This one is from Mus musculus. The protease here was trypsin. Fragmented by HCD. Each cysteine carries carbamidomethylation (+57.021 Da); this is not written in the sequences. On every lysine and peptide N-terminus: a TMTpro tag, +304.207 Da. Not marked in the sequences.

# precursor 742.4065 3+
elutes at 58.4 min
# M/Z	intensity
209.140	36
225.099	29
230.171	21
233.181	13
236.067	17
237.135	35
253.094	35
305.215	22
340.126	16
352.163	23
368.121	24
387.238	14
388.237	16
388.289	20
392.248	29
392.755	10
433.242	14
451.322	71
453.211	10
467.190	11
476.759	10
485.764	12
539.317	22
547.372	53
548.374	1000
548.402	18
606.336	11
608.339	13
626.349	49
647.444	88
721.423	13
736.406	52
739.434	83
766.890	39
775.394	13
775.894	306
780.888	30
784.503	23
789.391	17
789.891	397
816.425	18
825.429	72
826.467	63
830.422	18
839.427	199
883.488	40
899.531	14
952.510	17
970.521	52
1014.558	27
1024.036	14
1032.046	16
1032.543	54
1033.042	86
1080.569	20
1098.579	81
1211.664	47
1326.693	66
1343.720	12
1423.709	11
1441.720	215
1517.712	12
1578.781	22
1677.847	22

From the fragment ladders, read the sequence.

The precursor has m/z 742.4065 and charge 3+, which gives a neutral mass of 2224.198 Da.

The y series goes from the C-terminus, and its starting value is water plus a proton (19.018):
y1 451.322: +432.304 = K(+304.21)
y2 548.374: +97.052 = P
y3 647.444: +99.070 = V
y4 784.503: +137.059 = H
y5 899.531: +115.028 = D
y6 1014.558: +115.027 = D
Delta (MH+ - last y): 1210.65 = a stretch of undetermined residues

b ladder from the N-terminus, baseline proton = 1.007:
b1 392.248: +391.241 = S with the terminal +304.21
b2 539.317: +147.069 = F
b3 626.349: +87.032 = S
b4 739.434: +113.085 = L/I
b5 826.467: +87.033 = S
b6 883.488: +57.021 = G
b7 970.521: +87.033 = S
b8 1098.579: +128.058 = Q
b9 1211.664: +113.085 = L/I
b10 1326.693: +115.029 = D
b11 1441.720: +115.027 = D
b12 1578.781: +137.061 = H
b13 1677.847: +99.066 = V
Remaining mass between the last b ion and MH+ - H2O: 529.35 = a gap (could be K(+304.21) + P, in either order)

The matched peptide reads SFSLSGSQIDDHVPK and has a calculated mass of 2224.198 Da. The steps do not tell L from I, so the letters chosen there are not shown by the ladders.

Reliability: firm
Peak identities:
internal HV-CO 209.140
internal DH-CO 225.099
internal HV 237.135
internal DH 253.094
cleaved tag 305.215
internal DHV 352.163
internal DDH 368.121
b1 392.248
y4²⁺ 392.755
y1 451.322
internal DDHV 467.190
b2 539.317
y2 548.374
b3-H2O 608.339
b3 626.349
y3 647.444
b4-H2O 721.423
precursor-H2O³⁺ 736.406
b4 739.434
b12-H2O²⁺ 780.888
y4 784.503
b12²⁺ 789.891
b5 826.467
b13-H2O²⁺ 830.422
b13²⁺ 839.427
b6 883.488
y5 899.531
b7-H2O 952.510
b7 970.521
y6 1014.558
b8-H2O 1080.569
b8 1098.579
b9 1211.664
b10 1326.693
b11-H2O 1423.709
b11 1441.720
b12 1578.781
b13 1677.847